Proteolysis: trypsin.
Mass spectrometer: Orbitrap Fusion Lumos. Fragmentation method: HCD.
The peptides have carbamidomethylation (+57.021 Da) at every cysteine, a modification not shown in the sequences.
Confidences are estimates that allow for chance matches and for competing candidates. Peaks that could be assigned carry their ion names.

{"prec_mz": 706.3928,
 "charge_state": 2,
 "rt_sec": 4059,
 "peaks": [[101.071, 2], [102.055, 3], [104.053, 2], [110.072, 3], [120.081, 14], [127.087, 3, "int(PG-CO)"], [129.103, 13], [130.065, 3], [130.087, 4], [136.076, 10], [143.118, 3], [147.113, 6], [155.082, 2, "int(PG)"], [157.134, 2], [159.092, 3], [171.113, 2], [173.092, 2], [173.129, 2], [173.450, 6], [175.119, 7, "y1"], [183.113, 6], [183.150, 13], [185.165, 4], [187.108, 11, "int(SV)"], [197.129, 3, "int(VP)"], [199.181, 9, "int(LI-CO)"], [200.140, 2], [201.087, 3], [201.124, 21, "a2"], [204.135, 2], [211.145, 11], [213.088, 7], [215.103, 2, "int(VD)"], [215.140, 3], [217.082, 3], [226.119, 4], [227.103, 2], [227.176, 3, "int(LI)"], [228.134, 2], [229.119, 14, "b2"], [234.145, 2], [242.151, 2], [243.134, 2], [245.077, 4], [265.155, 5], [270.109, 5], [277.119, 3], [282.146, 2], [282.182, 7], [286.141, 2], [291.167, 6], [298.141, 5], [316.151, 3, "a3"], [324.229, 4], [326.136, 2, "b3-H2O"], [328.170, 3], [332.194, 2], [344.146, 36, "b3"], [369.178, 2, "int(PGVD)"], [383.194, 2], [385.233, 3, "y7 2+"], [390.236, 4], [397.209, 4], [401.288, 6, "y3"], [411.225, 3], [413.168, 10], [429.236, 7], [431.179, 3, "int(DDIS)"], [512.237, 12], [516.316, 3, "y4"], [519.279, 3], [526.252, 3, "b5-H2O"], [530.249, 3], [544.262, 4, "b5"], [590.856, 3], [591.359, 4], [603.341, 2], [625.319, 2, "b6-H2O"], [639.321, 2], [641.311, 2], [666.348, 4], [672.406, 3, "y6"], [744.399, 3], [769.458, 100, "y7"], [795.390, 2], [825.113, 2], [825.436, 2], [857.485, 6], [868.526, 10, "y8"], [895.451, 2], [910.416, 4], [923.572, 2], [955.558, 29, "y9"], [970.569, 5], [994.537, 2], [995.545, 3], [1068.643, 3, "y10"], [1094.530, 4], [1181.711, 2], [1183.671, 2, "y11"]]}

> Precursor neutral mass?
1410.771 Da, the result of (m/z minus 1.00728) times 2.

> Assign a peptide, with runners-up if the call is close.
LDDISVPGVDLIR
ID confidence: almost certain

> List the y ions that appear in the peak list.
y1, y3, y4, y6, y7, y8, y9, y10 and y11.

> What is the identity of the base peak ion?
Assignment for m/z 769.458: y7, i.e. the last 7 residues (PGVDLIR), charge 1+.

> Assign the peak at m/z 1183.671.
The peak at m/z 1183.671 is y11: the last 11 residues (DISVPGVDLIR), charge 1+.